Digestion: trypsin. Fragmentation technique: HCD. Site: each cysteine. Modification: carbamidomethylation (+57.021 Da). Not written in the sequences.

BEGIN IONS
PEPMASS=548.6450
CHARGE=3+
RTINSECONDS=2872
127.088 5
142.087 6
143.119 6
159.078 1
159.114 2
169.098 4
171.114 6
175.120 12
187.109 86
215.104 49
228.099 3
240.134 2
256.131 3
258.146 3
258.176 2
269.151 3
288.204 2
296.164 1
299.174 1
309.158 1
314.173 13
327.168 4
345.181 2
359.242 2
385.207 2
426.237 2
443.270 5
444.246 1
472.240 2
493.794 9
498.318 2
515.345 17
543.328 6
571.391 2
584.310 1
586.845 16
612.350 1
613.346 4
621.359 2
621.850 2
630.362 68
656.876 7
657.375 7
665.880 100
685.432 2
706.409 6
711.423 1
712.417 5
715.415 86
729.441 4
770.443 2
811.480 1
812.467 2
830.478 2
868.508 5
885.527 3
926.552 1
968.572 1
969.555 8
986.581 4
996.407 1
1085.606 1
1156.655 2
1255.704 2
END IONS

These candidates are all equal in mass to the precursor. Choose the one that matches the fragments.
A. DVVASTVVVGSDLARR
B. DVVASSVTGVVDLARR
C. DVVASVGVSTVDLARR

B, namely DVVASSVTGVVDLARR. For the b and y ions, the match counts are 11 for A, 16 for B and 13 for C.

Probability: 0.99
Peak assignments: 175.120 y1, 515.345 y4, 258.176 y4^2+, 729.441 y6, 885.527 y8, 443.270 y8^2+, 986.581 y9, 493.794 y9^2+, 543.328 y10^2+, 586.845 y11^2+, 665.880 y13^2+, 715.415 y14^2+, 215.104 b2, 314.173 b3, 385.207 b4, 472.240 b5, 498.318 y4-17, 613.346 y5-17, 712.417 y6-17, 811.480 y7-17, 868.508 y8-17, 968.572 y9-18, 969.555 y9-17, 621.359 y12-18^2+, 621.850 y12-17^2+, 656.876 y13-18^2+, 706.409 y14-18^2+, 296.164 b3-18, 187.109 a2, 444.246 a5, 143.119 internal-VA-28, 159.078 internal-AS, 171.114 internal-VA, 240.134 internal-VAS-18, 258.146 internal-VAS, 345.181 internal-VASS, 657.375 y13-18^2+ isotope